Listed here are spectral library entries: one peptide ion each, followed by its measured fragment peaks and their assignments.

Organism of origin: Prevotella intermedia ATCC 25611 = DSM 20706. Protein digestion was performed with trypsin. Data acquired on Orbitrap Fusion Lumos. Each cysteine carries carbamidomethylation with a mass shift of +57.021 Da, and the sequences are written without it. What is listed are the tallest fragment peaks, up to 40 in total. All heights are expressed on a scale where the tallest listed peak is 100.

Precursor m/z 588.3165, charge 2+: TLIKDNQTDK
84.080: 14 immonium K-NH3, 86.096: 18 immonium L/I, 129.102: 70 y1-H2O, 130.086: 15 y1-NH3, 147.112: 34 y1,
173.128: 14, 186.123: 7, 187.144: 100 a2, 204.134: 14, 208.108: 6,
215.139: 78 b2, 226.118: 7, 242.186: 8 internal IK, 262.140: 14 y2, 301.187: 89,
363.187: 7 y3, 424.709: 20 y7^2+, 481.251: 52 y8^2+, 488.750: 10, 537.793: 11 y9^2+,
555.815: 17, 571.344: 6 b5, 579.309: 21 precursor-H2O^2+, 605.287: 18 y5, 702.306: 10 y6-H2O,
720.315: 51 y6, 769.416: 7, 810.446: 12, 815.390: 8, 830.401: 7 y7-H2O,
833.413: 8, 846.447: 9, 848.409: 79 y7, 874.443: 26, 890.438: 7,
944.472: 10 y8-NH3, 961.492: 62 y8, 976.491: 13, 1029.515: 8 b9, 1046.525: 8
How sure: 99%

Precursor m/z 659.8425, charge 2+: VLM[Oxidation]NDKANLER
110.071: 16, 129.102: 51, 130.086: 10, 136.076: 9, 147.113: 20,
175.119: 29 y1, 178.242: 11, 185.165: 41 a2, 213.160: 29 b2, 215.139: 13,
262.085: 10 internal M[Oxidation]N, 296.196: 8 b3-CH4SO, 304.161: 10 y2, 331.125: 7, 360.196: 9 b3,
407.245: 12, 513.256: 16, 521.768: 53 y9-CH4SO^2+, 531.289: 16 y4, 545.253: 8 y9-NH3^2+,
553.767: 67 y9^2+, 578.310: 53 y10-CH4SO^2+, 592.811: 8, 593.296: 12, 602.326: 37 y5,
610.310: 44 y10^2+, 619.833: 9, 627.845: 100 precursor-CH4SO^2+, 651.333: 12 precursor-NH3^2+, 651.828: 19,
730.421: 40 y6, 744.302: 11, 845.449: 17 y7, 877.448: 8, 942.465: 8 y8-NH3,
959.491: 43 y8, 962.436: 14, 1042.528: 42 y9-CH4SO, 1075.511: 10, 1106.523: 21 y9
How sure: 99%